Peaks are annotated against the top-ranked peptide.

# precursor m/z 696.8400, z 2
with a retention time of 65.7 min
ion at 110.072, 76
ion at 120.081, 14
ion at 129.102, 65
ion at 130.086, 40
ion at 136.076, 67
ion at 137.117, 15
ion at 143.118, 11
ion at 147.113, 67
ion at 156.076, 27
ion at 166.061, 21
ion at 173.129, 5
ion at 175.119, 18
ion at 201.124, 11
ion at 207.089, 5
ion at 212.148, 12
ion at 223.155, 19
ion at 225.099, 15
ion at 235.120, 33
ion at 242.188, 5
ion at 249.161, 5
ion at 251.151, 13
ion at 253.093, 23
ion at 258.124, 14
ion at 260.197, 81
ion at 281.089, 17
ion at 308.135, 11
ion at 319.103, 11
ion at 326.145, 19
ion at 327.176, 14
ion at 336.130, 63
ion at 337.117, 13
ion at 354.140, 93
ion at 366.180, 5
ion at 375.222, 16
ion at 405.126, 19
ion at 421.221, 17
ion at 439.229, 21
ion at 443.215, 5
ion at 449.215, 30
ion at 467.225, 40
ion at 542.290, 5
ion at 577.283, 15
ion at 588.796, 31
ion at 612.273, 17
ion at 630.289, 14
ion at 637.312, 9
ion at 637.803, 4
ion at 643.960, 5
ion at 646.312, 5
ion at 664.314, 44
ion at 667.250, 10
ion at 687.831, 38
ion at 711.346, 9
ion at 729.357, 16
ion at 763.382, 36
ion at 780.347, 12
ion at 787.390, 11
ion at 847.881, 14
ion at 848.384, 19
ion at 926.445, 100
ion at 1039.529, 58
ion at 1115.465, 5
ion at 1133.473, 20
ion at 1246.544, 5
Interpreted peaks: 110.072: imm H, 129.102: y(1)-H2O, 130.086: y(1)-NH3, 136.076: imm Y, 147.113: y(1), 223.155: int. HI-CO, 225.099: int. N[Deamidated]H-CO, 242.188: y(2)-H2O, 251.151: int. HI, 253.093: int. N[Deamidated]H, 260.197: y(2), 326.145: a(3), 336.130: b(3)-H2O, 337.117: b(3)-NH3, 354.140: b(3), 366.180: int. N[Deamidated]HI, 375.222: y(3), 405.126: int. SSDD, 439.229: a(4), 449.215: b(4)-H2O, 467.225: b(4), 577.283: y(5), 588.796: y(10)^2+, 612.273: b(5)-H2O, 630.289: b(5), 637.312: y(11)-H2O^2+, 637.803: y(11)-NH3^2+, 646.312: y(11)^2+, 664.314: y(6), 687.831: precursor-H2O^2+, 711.346: b(6)-H2O, 729.357: b(6), 763.382: y(7), 926.445: y(8), 1039.529: y(9), 1115.465: b(10)-H2O, 1133.473: b(10)
Suggested sequence: TN[Deamidated]HIYVSSDDIK (strong, 90%)
Molecular formula: C60H93N15O23
Calculated monoisotopic mass: 1391.6569 Da
Backbone bonds with an ion: 10 of 11
Source protein: Pre-mRNA-processing-splicing factor 8 (PRPF8, Q6P2Q9)
Residues: 2087-2098
Precursor neutral mass: 1391.665 Da

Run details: The biological material was derived from Homo sapiens. The sample: material: prostate tissue, FFPE radical prostatectomy; method: Super-SILAC spike-in standard, Q Exactive; extract: whole cell protein extract, FASP digest, SAX fractionation. Protease: trypsin. The technique used to fragment the peptides was HCD.